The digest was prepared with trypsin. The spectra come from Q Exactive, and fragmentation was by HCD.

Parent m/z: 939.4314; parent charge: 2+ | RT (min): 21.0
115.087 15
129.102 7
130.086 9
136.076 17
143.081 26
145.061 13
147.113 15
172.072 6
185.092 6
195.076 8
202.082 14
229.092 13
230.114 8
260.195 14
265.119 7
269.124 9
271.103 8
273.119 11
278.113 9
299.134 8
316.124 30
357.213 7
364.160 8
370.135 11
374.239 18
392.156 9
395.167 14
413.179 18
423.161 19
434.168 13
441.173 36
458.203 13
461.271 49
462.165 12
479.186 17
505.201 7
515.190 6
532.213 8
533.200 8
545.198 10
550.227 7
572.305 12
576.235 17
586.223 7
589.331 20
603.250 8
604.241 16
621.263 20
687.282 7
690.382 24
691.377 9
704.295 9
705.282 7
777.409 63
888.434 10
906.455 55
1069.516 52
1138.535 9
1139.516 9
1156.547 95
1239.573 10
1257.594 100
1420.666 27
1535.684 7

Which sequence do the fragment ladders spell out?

The precursor at m/z 939.4314 with charge 2+ has a neutral mass of 1876.848 Da.

y series, C-terminal residue first, counted from water plus a proton (19.018):
y1 147.113: +128.095 = K
y2 260.195: +113.082 = L/I
y3 374.239: +114.044 = N
y4 461.271: +87.032 = S
y5 589.331: +128.060 = Q
y6 690.382: +101.051 = T
y7 777.409: +87.027 = S
y8 906.455: +129.046 = E
y9 1069.516: +163.061 = Y
y10 1156.547: +87.031 = S
y11 1257.594: +101.047 = T
y12 1420.666: +163.072 = Y
From the last y ion up to MH+: 457.19 = an unresolved gap

b series, N-terminal end first, starting from the mass of a proton (1.007):
b2 143.081: +142.074 = a gap consistent with A + A
b3 230.114: +87.033 = S
b? 458.203: +228.089 = a gap (could be M + P, or N + N, in either order)
b? 621.263: +163.060 = Y

Reading, N- to C-terminus: [gap 142.074]S[gap 228.089]YTSYESTQSNLK (unresolved stretches are given as masses). Leu and Ile weigh the same, so both are written L.

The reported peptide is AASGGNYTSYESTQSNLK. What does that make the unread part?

The gap of 142.074 is AA, calculated 142.074.
The gap of 228.089 is GGN, calculated 228.086.
Whole peptide: calculated 1876.844 Da, measured 1876.848.

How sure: firm, 99%
Marked peaks: 115.087 [a2]; 129.102 [y1-H2O]; 130.086 [y1-NH3]; 136.076 [imm. Y]; 143.081 [b2]; 145.061 [SG internal]; 147.113 [y1]; 172.072 [GN internal]; 202.082 [SN internal]; 229.092 [GGN internal]; 230.114 [b3]; 260.195 [y2]; 265.119 [YT internal]; 269.124 [b4-H2O]; 273.119 [ASGG internal]; 278.113 [NY internal]; 316.124 [SGGN internal]; 357.213 [y3-NH3]; 374.239 [y3]; 392.156 [GGNY internal]; 441.173 [b6-NH3]; 458.203 [b6]; 461.271 [y4]; 572.305 [y5-NH3]; 589.331 [y5]; 603.250 [b7-H2O]; 604.241 [b7-NH3]; 621.263 [b7]; 690.382 [y6]; 704.295 [b8-H2O]; 705.282 [b8-NH3]; 777.409 [y7]; 888.434 [y8-H2O]; 906.455 [y8]; 1069.516 [y9]; 1138.535 [y10-H2O]; 1139.516 [y10-NH3]; 1156.547 [y10]; 1239.573 [y11-H2O]; 1257.594 [y11]; 1420.666 [y12]